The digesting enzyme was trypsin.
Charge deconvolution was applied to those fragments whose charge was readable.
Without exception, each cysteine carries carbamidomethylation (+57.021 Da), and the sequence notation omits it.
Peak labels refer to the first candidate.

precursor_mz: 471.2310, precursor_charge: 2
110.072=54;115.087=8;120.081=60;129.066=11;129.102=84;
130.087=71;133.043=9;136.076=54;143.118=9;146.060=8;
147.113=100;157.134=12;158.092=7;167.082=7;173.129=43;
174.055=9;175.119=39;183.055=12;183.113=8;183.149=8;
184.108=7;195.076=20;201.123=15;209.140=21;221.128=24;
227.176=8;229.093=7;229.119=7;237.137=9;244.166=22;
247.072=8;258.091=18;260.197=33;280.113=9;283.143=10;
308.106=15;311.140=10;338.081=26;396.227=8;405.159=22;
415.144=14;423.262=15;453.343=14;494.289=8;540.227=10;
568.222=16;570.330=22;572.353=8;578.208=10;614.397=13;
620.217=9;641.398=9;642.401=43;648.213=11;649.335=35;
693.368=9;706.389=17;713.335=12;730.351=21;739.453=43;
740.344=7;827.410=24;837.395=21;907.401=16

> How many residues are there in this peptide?
It contains 7 residues.

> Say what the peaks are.
147.113 -> y1, 260.197 -> y2, 423.262 -> y3, 570.330 -> y4, 730.351 -> y5, 827.410 -> y6, 129.102 -> y1-18, 130.087 -> y1-17, 713.335 -> y5-17, 195.076 -> b2-17, 184.108 -> a2, 405.159 -> internal PCF, 568.222 -> internal PCFY, 120.081 -> immonium F, 133.043 -> immonium C(cam), 136.076 -> immonium Y

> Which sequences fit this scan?
NPCFYIK
How sure: 0.99